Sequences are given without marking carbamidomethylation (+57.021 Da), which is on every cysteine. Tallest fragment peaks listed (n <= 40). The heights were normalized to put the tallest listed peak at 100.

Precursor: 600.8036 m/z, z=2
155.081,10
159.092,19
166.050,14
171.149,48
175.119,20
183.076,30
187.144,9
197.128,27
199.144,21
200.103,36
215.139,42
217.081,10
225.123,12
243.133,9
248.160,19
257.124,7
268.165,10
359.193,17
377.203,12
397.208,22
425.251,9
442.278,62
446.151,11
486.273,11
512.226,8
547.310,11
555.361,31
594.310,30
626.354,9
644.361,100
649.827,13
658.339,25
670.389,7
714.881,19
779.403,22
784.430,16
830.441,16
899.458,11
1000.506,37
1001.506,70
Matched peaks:
248.160  y2 +TK
377.203  y3 +E
547.310  y5 +GI
644.361  y6 +P
830.441  y7 +W
1001.506  y9 +GN
200.103  b2 +AQ
257.124  b3 +G
359.193  y3-H2O
626.354  y6-H2O
183.076  b2-NH3
268.165  int(PGI)
397.208  int(PGIE)
159.092  imm W
Best hit: AQGNWPGIETK
Posterior probability: 99%
Formula: C53H81N15O17 | Monoisotopic mass: 1199.5935 Da | Precursor mass error: -0.7 ppm | Protein: YHS domain protein (SPO0954, Q5LUU8) | Location: 146-156 | Protein's organism: Ruegeria pomeroyi | Measured neutral mass: 1199.593 Da | Order not fixed by the main ion series: A1-Q2, G7-I8, T10-K11

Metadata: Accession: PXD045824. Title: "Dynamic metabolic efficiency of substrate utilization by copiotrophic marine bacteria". The study's record names Alteromonas macleodii and Ruegeria pomeroyi DSS-3. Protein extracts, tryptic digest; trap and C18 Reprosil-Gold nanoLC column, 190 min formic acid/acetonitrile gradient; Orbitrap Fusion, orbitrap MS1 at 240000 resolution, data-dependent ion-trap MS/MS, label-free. Conditions of this sample: strain: DSS-3; material: cells; medium: acetate. Peptides were generated by digestion with trypsin. The experiment used Orbitrap Fusion as its mass spectrometer.